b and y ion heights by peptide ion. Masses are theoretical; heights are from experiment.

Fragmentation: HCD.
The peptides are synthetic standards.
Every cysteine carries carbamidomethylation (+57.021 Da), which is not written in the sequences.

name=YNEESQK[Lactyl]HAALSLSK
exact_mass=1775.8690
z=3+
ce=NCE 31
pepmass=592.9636
peak;mz;Intensity;Ion
1;147.113;731;y1
2;234.145;854;y2
3;274.176;18;y5++
4;278.114;924;b2
5;347.229;268;y3
6;407.156;232;b3
7;413.743;182;y8++
8;434.261;564;y4
9;513.801;219;y9++
10;536.199;90;b4
11;547.345;323;y5
12;577.830;140;y10++
13;615.773;12;b10++
14;618.382;468;y6
15;621.346;1000;y11++
16;685.867;593;y12++
17;689.419;396;y7
18;715.831;13;b12++
19;750.389;656;y13++
20;807.410;830;y14++
21;826.478;676;y8
22;1026.594;165;y9
23;1154.653;66;y10
24;1241.685;60;y11
25;1370.727;14;y12
$$$$

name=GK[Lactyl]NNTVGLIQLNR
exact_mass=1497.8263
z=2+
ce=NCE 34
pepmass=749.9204
peak;mz;Intensity;Ion
1;175.119;218;y1
2;258.145;319;b2
3;289.162;128;y2
4;372.188;118;b3
5;402.246;147;y3
6;486.231;40;b4
7;530.305;276;y4
8;587.278;59;b5
9;643.389;230;y5
10;686.347;41;b6
11;756.473;121;y6
12;813.494;1000;y7
13;912.562;429;y8
14;1013.610;235;y9
15;1127.653;200;y10
16;1241.696;323;y11
$$$$

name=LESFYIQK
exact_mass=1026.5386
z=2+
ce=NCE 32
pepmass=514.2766
peak;mz;Intensity;Ion
1;147.113;535;y1
2;243.134;669;b2
3;275.171;434;y2
4;330.166;138;b3
5;349.697;10;y5++
6;388.255;250;y3
7;477.234;19;b4
8;551.319;229;y4
9;640.298;37;b5
10;698.387;111;y5
11;785.419;1000;y6
12;914.462;285;y7
$$$$